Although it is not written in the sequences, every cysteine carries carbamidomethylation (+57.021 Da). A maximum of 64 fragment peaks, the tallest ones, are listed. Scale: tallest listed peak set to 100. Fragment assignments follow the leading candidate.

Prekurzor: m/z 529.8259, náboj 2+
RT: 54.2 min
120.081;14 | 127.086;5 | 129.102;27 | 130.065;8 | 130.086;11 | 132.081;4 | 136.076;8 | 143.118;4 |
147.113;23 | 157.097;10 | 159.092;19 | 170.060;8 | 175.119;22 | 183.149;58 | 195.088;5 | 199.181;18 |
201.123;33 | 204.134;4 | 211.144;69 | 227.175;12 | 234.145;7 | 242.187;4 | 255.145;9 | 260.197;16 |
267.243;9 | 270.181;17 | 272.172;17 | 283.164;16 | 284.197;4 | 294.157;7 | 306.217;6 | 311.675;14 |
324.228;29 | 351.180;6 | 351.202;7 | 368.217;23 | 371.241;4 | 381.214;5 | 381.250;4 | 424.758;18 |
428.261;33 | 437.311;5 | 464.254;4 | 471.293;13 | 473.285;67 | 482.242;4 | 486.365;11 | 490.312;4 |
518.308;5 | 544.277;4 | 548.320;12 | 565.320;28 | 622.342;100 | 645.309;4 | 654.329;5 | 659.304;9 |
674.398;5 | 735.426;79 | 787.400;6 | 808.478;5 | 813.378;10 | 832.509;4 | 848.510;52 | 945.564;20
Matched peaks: y1 +R = 175.119, y2 +P = 272.172, y3 +V = 371.241, y4 +G = 428.261, y5 +H = 565.320, y5^2 = 283.164, y6 +G = 622.342, y6^2 = 311.675, y7 +L = 735.426, y7^2 = 368.217, y8 +L = 848.510, y8^2 = 424.758, y9 +P = 945.564, y9^2 = 473.285, b2 +LP = 211.144, b3 +L = 324.228, b4 +L = 437.311, y2-NH3 = 255.145, b3-H2O = 306.217, a2 = 183.149, internal GV-CO = 129.102, internal GV = 157.097, internal GH = 195.088, internal LL-CO = 199.181, internal LL = 227.175, internal LLG = 284.197, internal HGV = 294.157, internal GHGV = 351.180, internal PLLG = 381.250, internal PLLGH = 518.308
Candidate sequences:
- LPLLGHGVPR (prob. 99%)
Bond coverage: 9 of 9 | Protein: WW domain-binding protein 11 (WBP11, Q9Y2W2) | Protein positions: 183-192 | Species: Homo sapiens | Neutral mass: 1057.637 Da

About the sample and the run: Sampled organism(s): Homo sapiens. Experimental condition: clinical group: histologically normal; time: adult; material: CD4+ T cells; extract: basic reversed-phase peptide fractionation; method: basic reversed-phase fractionation, LTQ Orbitrap Elite; fraction: 03. Method used for fragmentation: HCD.